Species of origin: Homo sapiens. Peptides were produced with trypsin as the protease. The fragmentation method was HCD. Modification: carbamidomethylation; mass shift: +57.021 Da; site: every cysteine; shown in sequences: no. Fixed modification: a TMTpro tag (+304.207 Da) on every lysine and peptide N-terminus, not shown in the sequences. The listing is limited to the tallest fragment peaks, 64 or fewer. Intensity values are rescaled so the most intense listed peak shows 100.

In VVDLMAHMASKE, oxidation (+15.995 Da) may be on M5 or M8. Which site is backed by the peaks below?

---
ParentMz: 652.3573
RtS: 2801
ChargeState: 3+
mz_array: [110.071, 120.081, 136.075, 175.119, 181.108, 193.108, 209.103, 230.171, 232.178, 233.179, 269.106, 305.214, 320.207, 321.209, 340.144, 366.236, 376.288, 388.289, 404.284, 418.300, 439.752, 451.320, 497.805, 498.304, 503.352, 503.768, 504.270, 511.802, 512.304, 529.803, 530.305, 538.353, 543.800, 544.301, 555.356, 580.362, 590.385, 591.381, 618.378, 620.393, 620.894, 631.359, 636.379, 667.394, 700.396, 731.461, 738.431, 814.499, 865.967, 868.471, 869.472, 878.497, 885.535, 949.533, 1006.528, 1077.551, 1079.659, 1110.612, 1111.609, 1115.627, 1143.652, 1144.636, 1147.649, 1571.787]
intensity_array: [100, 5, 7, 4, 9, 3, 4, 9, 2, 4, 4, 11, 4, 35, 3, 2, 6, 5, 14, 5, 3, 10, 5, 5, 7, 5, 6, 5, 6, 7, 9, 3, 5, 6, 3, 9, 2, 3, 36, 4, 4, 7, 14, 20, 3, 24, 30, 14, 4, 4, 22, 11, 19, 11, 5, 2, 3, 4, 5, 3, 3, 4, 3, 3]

M5, not M8, is consistent with y5 at 869.472, b5 at 878.497 and b6 at 949.533. M5 is the site: VVDLM(ox)AHMASKE.

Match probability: 99%
Peak assignments: imm. H 110.071 | int AH-CO 181.108 | int AH 209.103 | int HM 269.106 | tag ion 305.214 | int AHM 340.144 | a1 376.288 | b1 404.284 | b2 503.352 | y6^2 503.768 | b7^2 543.800 | b7^2 isotope 544.301 | y2 580.362 | a3 590.385 | int ASK 591.381 | b3 618.378 | y3 667.394 | b4 731.461 | y4 738.431 | b5-CH4SO 814.499 | y5 869.472 | b5 878.497 | b6-CH4SO 885.535 | b6 949.533 | y6 1006.528